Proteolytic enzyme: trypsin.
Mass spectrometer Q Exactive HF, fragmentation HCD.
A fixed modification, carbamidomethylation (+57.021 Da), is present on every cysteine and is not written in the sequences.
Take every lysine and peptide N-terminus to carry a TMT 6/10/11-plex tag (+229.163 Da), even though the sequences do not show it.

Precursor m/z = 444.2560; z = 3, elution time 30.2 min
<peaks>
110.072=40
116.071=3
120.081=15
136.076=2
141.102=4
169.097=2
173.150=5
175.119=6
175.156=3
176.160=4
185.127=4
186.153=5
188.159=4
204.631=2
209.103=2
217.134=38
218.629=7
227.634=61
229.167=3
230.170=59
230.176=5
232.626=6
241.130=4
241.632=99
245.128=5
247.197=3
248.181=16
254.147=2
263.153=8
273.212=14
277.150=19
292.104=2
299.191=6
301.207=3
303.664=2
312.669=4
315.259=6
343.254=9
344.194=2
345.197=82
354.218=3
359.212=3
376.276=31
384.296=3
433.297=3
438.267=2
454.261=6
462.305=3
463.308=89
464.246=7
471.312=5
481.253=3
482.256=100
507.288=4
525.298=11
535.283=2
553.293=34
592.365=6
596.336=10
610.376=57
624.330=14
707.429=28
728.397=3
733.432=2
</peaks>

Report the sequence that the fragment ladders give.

Precursor m/z = 444.2560, charge = 3+, neutral mass = 1329.746 Da.

y ladder as read from the C-terminus, with water plus a proton (19.018) as the base:
y1 376.276: +357.258 = K(+229.16)
y2 463.308: +87.032 = S
y3 610.376: +147.068 = F
y4 707.429: +97.053 = P
Gap between the last y ion and the whole peptide (MH+): 623.32 = an unassigned stretch

The b ions, taken from the N-terminus, build up from a proton (1.007):
b1 345.197: +344.190 = perhaps D, after taking off the terminal +229.16
b2 482.256: +137.059 = H
b3 553.293: +71.037 = A
b4 624.330: +71.037 = A

Result: (344.190 Da)HAAPFSK, incomplete where a mass is shown.

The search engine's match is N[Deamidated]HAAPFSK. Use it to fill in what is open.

344.190 Da is [TMT6plex]-N[Deamidated], whose residues add up to 344.190.
Whole peptide: calculated 1329.745 Da, measured 1329.746.

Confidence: firm, 99%
Peak labels: 110.07 -> H immonium; 120.08 -> F immonium; 141.10 -> internal AP-CO; 169.10 -> internal AP; 209.10 -> internal HA; 217.13 -> internal PF-CO; 230.17 -> tag ion; 232.63 -> b_2-H2O++; 241.63 -> b_2++; 245.13 -> internal PF; 277.15 -> b_3++; 303.66 -> b_4-H2O++; 312.67 -> b_4++; 345.20 -> b_1; 354.22 -> y_4++; 376.28 -> y_1; 454.26 -> a_2; 463.31 -> y_2; 464.25 -> b_2-H2O; 482.26 -> b_2; 525.30 -> a_3; 535.28 -> b_3-H2O; 553.29 -> b_3; 592.37 -> y_3-H2O; 596.34 -> a_4; 610.38 -> y_3; 624.33 -> b_4; 707.43 -> y_4